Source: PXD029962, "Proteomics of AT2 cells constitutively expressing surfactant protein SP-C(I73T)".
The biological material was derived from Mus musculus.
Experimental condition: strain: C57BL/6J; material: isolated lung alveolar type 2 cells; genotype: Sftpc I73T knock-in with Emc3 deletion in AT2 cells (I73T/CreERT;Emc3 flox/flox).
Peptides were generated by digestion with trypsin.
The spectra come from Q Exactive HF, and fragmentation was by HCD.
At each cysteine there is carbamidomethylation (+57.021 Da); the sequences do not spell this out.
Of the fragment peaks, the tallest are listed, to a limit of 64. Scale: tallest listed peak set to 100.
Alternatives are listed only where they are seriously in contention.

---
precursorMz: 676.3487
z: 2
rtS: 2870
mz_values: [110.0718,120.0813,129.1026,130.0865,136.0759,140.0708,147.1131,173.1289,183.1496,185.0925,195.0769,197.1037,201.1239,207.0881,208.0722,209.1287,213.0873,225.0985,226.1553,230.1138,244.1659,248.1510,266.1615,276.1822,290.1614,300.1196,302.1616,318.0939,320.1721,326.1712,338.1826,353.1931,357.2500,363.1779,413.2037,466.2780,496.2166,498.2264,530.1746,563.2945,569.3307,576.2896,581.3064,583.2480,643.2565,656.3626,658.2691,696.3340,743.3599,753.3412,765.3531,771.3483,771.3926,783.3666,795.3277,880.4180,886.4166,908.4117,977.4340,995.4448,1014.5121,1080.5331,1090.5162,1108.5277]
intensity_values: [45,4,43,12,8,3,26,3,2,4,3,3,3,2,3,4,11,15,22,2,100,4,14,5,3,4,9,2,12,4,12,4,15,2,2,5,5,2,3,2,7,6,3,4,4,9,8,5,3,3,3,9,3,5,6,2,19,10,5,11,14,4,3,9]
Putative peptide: TVFNLGTM(+15.99)DLPK
Confidence: 90%
Formula: C60H98N14O19S; Calculated monoisotopic mass: 1350.6853 Da; Mass error: -1.8 ppm; Matched intensity: 48%; Order not shown by the fragments: T1-V2, F3-M8
What each peak is: y2 (244.17); y1-H2O (129.10); y1 (147.11); y2-H2O (226.16); y3 (357.25); y1-NH3 (130.09); b9 (995.44); y6-CH4SO (656.36); b10 (1108.53); y10²⁺ (576.29); b9-H2O (977.43); internal-DLP (326.17); immonium F (120.08); a10 (1080.53); b2 (201.12); a2 (173.13); b10-H2O (1090.52); b8 (880.42)